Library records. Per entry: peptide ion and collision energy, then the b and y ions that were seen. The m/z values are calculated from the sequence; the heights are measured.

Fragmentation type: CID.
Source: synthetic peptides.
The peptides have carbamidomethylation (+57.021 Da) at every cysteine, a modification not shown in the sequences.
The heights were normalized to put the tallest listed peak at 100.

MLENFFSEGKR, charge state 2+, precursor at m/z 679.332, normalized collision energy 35
1226.62   5 (y10)
1183.55   6 (b10)
1113.53   59 (y9)
1055.45   1 (b9)
998.43   4 (b8)
984.49   63 (y8)
870.45   46 (y7)
869.39   2 (b7)
782.35   6 (b6)
723.38   100 (y6)
635.29   23 (b5)
613.81   48 (y10++)
592.28   2 (b10++)
576.31   57 (y5)
557.27   51 (y9++)
492.75   25 (y8++)
489.28   16 (y4)
488.22   7 (b4)
435.73   4 (y7++)
374.17   13 (b3)
362.19   1 (y6++)
360.24   22 (y3)
303.21   2 (y2)
245.13   15 (b2)

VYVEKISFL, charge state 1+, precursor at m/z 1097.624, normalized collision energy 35
966.53   100 (b8)
835.49   9 (y7)
819.46   43 (b7)
736.42   8 (y6)
732.43   100 (b6)
619.34   14 (b5)
607.38   9 (y5)
491.25   12 (b4)
479.29   3 (y4)
362.21   3 (b3)

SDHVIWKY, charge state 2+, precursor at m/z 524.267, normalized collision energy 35
866.45   24 (b7)
845.47   7 (y6)
738.36   79 (b6)
708.41   24 (y5)
609.34   43 (y4)
552.28   55 (b5)
496.26   62 (y3)
480.75   5 (y7++)
439.19   48 (b4)
433.73   35 (b7++)
423.24   100 (y6++)
369.68   2 (b6++)
354.71   2 (y5++)
340.13   28 (b3)
310.18   25 (y2)
203.07   2 (b2)
182.08   22 (y1)

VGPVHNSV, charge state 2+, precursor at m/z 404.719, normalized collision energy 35
709.36   22 (y7)
691.35   7 (b7)
652.34   23 (y6)
604.32   3 (b6)
555.29   2 (y5)
490.28   6 (b5)
456.22   12 (y4)
355.19   12 (y7++)
353.22   4 (b4)
346.18   8 (b7++)
326.67   100 (y6++)
319.16   2 (y3)
302.66   1 (b6++)
254.15   2 (b3)
205.12   3 (y2)
157.10   7 (b2)

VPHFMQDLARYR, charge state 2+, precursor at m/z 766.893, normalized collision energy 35
1358.67   7 (b11)
1336.66   2 (y10)
1199.60   7 (y9)
1195.60   4 (b10)
1052.53   5 (y8)
1039.50   3 (b9)
968.47   2 (b8)
921.49   3 (y7)
855.38   30 (b7)
793.43   3 (y6)
740.35   5 (b6)
717.36   34 (y11++)
679.84   17 (b11++)
678.40   65 (y5)
668.83   100 (y10++)
612.30   3 (b5)
600.30   10 (y9++)
598.31   2 (b10++)
565.32   2 (y4)
494.28   2 (y3)
481.26   4 (b4)
338.18   6 (y2)
334.19   4 (b3)

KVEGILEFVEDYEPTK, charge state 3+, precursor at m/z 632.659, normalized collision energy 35
1127.53   3 (y9)
1015.58   20 (b9)
980.46   11 (y8)
916.51   33 (b8)
884.44   3 (y15++)
881.39   100 (y7)
875.43   24 (b15++)
834.90   11 (y14++)
824.91   3 (b14++)
776.38   72 (b13++)
770.38   9 (y13++)
769.45   22 (b7)
752.35   49 (y6)
711.86   28 (b12++)
685.33   15 (y11++)
640.40   8 (b6)
637.32   7 (y5)
572.82   45 (b10++)
564.27   24 (y9++)
527.32   28 (b5)
508.29   78 (b9++)
490.73   21 (y8++)
474.26   32 (y4)
458.76   24 (b8++)
441.20   13 (y7++)
414.23   1 (b4)
385.23   3 (b7++)
376.68   4 (y6++)
357.21   3 (b3)
345.21   40 (y3)
248.16   2 (y2)